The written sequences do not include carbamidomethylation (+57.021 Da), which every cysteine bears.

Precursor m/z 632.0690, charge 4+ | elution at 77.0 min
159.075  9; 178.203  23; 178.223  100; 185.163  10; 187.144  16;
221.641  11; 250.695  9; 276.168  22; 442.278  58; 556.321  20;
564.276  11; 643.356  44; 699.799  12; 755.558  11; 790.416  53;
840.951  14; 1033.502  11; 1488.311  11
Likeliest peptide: TGASFQK(gg)AQQEFAAGVFSNPAVR [high, 90%]
Modifications: a diglycine remnant of ubiquitin on K7 | Calculated mass: 2524.2459 Da | From protein: Secretory carrier-associated membrane protein 3 (SCAMP3, O14828) | Organism: Homo sapiens
Fragment assignments: b2 = 159.075; y4^2 = 221.641; y4 = 442.278; y5 = 556.321; y6 = 643.356; y7 = 790.416; b9 = 1033.502

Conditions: Source species: Homo sapiens. Sample conditions: strain: HEK293T; material: cells; extract: K-ε-GG ubiquitin remnant peptide enrichment. The peptides result from digestion with trypsin. Instrument: Orbitrap Fusion Lumos; fragmentation: HCD.